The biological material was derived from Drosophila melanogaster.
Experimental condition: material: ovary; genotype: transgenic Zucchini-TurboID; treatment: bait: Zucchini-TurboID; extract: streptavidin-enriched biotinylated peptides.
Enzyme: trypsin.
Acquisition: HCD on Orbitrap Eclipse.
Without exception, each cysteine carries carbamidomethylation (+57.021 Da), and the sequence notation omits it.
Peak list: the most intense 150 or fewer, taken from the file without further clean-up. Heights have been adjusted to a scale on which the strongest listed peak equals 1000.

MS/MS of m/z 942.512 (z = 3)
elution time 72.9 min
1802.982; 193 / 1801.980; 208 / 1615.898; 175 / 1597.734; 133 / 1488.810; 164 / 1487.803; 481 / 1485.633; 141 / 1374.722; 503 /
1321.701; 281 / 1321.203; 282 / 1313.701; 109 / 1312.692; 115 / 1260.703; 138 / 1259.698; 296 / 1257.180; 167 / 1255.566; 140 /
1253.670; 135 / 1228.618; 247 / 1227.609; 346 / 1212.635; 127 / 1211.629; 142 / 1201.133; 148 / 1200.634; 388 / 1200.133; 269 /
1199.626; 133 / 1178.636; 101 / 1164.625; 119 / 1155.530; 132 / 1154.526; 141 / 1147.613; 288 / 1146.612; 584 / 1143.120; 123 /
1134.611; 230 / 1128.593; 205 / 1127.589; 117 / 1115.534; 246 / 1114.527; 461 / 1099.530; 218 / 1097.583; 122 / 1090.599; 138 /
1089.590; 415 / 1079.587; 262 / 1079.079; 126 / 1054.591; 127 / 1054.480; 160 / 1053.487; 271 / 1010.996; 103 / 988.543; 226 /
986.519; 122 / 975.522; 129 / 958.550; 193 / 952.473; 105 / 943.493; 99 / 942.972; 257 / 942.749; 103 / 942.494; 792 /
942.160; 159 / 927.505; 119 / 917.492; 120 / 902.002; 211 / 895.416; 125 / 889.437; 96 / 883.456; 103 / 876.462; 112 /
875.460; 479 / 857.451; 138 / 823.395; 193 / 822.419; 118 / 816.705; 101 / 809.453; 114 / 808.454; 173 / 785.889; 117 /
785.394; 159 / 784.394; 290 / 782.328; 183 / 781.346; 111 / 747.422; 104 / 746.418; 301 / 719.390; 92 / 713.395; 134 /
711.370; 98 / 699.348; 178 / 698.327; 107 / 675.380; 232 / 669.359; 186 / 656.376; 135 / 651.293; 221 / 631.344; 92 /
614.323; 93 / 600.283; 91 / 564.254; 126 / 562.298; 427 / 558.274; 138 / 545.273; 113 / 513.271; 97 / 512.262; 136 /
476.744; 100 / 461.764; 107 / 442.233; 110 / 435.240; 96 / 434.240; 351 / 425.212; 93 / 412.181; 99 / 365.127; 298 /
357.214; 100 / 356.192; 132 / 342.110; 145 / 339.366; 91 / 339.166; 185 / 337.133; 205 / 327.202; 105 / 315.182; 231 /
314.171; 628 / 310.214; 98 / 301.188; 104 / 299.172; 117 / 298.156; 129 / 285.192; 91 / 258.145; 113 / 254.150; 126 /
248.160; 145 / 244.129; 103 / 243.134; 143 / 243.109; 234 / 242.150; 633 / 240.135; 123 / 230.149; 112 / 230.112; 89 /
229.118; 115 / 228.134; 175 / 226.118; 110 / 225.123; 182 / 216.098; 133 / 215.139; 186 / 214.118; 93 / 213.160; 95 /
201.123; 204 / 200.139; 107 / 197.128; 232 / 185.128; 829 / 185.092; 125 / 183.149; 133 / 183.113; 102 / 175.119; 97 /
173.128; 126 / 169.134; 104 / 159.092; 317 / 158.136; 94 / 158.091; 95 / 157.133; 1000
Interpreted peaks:
- 248.160: y2 +TK
- 434.240: y3 +W
- 562.298: y4 +Q
- 675.380: y5 +I
- 746.418: y6 +A
- 875.460: y7 +E
- 988.543: y8 +L
- 1089.590: y9 +T
- 1146.612: y10 +G
- 1259.698: y11 +L
- 1374.722: y12 +D
- 1487.803: y13 +L
- 1615.898: y14 +K
- 808.454: y14++
- 1801.980: y15 +W
- 1079.079: y19++
- 1143.120: y20++ +Q
- 1200.133: y21++ +N
- 1321.203: y23++ +EL
- 185.128: b2 +AI
- 314.171: b3 +E
- 669.359: b6 +LNQ
- 230.149: y2-H2O
- 545.273: y4-NH3
- 857.451: y7-H2O
- 1128.593: y10-H2O
- 1134.611: y20-NH3++
- 1312.692: y23-NH3++
- 823.395: b8-NH3
- 157.133: a2
- 197.128: int TL-H2O
- 200.139: int LN-CO
- 201.123: int LD-CO
- 215.139: int TL
- 225.123: int IE-H2O
- 228.134: int LN
- 229.118: int LD
- 242.150: int IQ
- 243.109: int NQ
- 243.134: int IE
- 315.182: int WK
- 356.192: int LNQ
- 357.214: int KLD
- 159.092: W immonium
- 158.136: a2 13C
- 435.240: y3 13C
- 747.422: y6 13C
- 876.462: y7 13C
- 1079.587: y19++ 13C
- 1090.599: y9 13C
- 1147.613: y10 13C
- 1200.634: y21++ 13C
- 1201.133: y21++ 13C2
- 1260.703: y11 13C
- 1321.701: y23++ 13C
- 1488.810: y13 13C
- 1802.982: y15 13C
Top hit: AIELNQNGAIWKLDLGTLEAIQWTK, confident, 99%
Formula: C129H205N33O38; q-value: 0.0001